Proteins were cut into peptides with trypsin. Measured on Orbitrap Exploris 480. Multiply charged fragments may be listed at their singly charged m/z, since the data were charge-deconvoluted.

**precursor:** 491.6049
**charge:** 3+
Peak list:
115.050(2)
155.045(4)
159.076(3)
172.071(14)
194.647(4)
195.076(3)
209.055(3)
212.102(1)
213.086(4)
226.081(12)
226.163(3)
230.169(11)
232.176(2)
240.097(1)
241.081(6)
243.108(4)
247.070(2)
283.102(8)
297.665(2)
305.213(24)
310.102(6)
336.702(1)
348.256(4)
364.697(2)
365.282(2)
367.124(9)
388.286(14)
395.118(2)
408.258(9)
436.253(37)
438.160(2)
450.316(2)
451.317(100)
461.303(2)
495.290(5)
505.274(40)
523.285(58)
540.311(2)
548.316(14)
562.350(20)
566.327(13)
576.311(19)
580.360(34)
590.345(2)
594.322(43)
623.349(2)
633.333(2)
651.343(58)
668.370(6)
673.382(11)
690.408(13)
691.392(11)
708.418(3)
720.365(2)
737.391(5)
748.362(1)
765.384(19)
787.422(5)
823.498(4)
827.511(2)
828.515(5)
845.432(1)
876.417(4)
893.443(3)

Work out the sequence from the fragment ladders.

In neutral form, the 3+ precursor at m/z 491.6049 has a mass of 1471.793 Da.

Start at 19.018 (water plus a proton) and follow the y series from the C-terminus:
y1 451.317: +432.299 = K(+304.21)
y2 580.360: +129.043 = E
y3 708.418: +128.058 = Q
From the last y ion up to MH+: 764.38 = an unread stretch

b series, read from the N-terminus, beginning at a proton (1.007):
b1 436.253: +435.246 = M with the terminal +304.21
b2 523.285: +87.032 = S
b3 594.322: +71.037 = A
b4 651.343: +57.021 = G
b5 765.384: +114.041 = N
b6 893.443: +128.059 = Q
From the end of the b ladder to the whole peptide (MH+, less water): 561.35 = maybe E + K(+304.21); order not shown

The peptide [+304.2071]-MSAGNQEK[+304.2071] is the match, with a theoretical mass of 1471.795 Da.

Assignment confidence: confident
Peak assignments:
- internal SA, 159.076
- internal GN, 172.071
- y1²⁺, 226.163
- internal NQ, 243.108
- intact tag, 305.213
- a1, 408.258
- b1, 436.253
- y1, 451.317
- a2, 495.290
- b2-H2O, 505.274
- b2, 523.285
- y2-H2O, 562.350
- a3, 566.327
- b3-H2O, 576.311
- y2, 580.360
- b3, 594.322
- a4, 623.349
- b4-H2O, 633.333
- b4, 651.343
- y3-H2O, 690.408
- y3-NH3, 691.392
- y3, 708.418
- a5, 737.391
- b5-NH3, 748.362
- b5, 765.384
- b6-NH3, 876.417
- b6, 893.443